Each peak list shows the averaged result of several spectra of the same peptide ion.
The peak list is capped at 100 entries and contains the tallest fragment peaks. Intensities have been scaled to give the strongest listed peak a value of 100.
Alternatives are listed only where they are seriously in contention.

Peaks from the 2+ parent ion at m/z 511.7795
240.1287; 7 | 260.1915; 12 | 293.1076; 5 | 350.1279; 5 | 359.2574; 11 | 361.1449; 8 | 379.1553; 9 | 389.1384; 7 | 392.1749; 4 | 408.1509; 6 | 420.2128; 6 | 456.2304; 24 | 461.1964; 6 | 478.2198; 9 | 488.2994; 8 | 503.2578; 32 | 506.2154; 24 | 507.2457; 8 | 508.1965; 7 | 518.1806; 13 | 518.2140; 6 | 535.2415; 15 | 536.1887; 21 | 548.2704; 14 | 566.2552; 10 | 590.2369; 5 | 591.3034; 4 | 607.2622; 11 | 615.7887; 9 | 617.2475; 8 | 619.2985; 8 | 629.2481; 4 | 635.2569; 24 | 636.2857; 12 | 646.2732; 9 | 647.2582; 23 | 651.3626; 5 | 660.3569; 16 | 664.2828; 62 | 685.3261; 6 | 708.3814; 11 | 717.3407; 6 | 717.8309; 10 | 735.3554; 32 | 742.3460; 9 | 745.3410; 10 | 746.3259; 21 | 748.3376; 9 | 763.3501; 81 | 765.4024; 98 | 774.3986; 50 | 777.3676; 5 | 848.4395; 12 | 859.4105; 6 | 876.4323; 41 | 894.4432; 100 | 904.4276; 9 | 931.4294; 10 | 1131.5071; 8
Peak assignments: 240.1287 = b2-H2O | 260.1915 = y2 | 293.1076 = YE internal | 350.1279 = GYE internal | 359.2574 = y3 | 392.1749 = YEV internal | 488.2994 = y4 | 503.2578 = precursor-NH3 2+ | 507.2457 = a5 | 518.2140 = b5-NH3 | 535.2415 = b5 | 636.2857 = a6 | 646.2732 = b6-H2O | 647.2582 = b6-NH3 | 651.3626 = y5 | 664.2828 = b6 | 708.3814 = y6 | 735.3554 = a7 | 745.3410 = b7-H2O | 746.3259 = b7-NH3 | 763.3501 = b7 | 765.4024 = y7 | 848.4395 = a8 | 859.4105 = b8-NH3 | 876.4323 = b8 | 894.4432 = y8
Interpretation: KEGGYEVIK
Probability correct: 0.99
Could also be: nothing close
PTMs: none
Formula: C46H75N11O15
Calculated monoisotopic mass: 1021.5444 Da
Bond coverage: 8 of 8

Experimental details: Sample: Zea mays. Ion dissociation was performed by CID.